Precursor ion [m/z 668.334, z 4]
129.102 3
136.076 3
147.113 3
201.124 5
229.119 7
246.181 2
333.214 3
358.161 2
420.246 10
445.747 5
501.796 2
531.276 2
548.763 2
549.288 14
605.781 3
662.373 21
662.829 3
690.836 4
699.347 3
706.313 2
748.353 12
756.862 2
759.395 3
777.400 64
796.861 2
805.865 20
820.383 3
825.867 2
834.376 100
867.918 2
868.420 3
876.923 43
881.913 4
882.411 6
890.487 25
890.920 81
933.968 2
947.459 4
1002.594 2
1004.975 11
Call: GYRAEEAYRNLGDDGLIDLESSVK, probability 0.99
Modifications: none | Formula: C114H180N32O42 | Intensity explained: 87% | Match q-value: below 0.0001 | Source protein: DNA-directed RNA polymerase subunit beta (rpoB1, Q6LXI9) | Protein positions: 267-290 | Precursor neutral mass: 2669.307 Da
Assignments: 834.376 = b(15)^2, 890.920 = b(16)^2, 777.400 = y(7), 890.487 = y(8), 662.373 = y(6), 805.865 = b(14)^2, 549.288 = y(5), 748.353 = b(13)^2, 1004.975 = b(18)^2, 420.246 = y(4), 229.119 = int. ID, 882.411 = b(16)-17^2, 445.747 = y(8)^2, 201.124 = int. ID-28, 690.836 = b(12)^2, 881.913 = b(16)-18^2, 947.459 = b(17)^2, 147.113 = y(1), 333.214 = y(3), 136.076 = Y immonium, 129.102 = y(1)-18, 759.395 = y(7)-18, 605.781 = b(10)^2, 706.313 = b(6), 548.763 = b(9)^2, 358.161 = int. DLE, 796.861 = b(14)-18^2, 531.276 = y(5)-18, 825.867 = b(15)-17^2, 246.181 = y(2)

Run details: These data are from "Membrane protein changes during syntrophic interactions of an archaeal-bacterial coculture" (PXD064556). Species in the dataset: Nitratidesulfovibrio vulgaris str. Hildenborough and Methanococcus maripaludis S2. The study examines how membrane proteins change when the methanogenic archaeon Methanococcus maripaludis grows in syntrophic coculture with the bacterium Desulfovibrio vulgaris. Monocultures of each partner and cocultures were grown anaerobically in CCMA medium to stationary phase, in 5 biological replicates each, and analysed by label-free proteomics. Recorded for this sample: treatment: monoculture; material: whole cells; medium: CCMA medium, anaerobic, 37 °C; time: stationary phase. Protein cleavage by trypsin. Acquisition details: instrument Orbitrap Exploris 480, fragmentation HCD.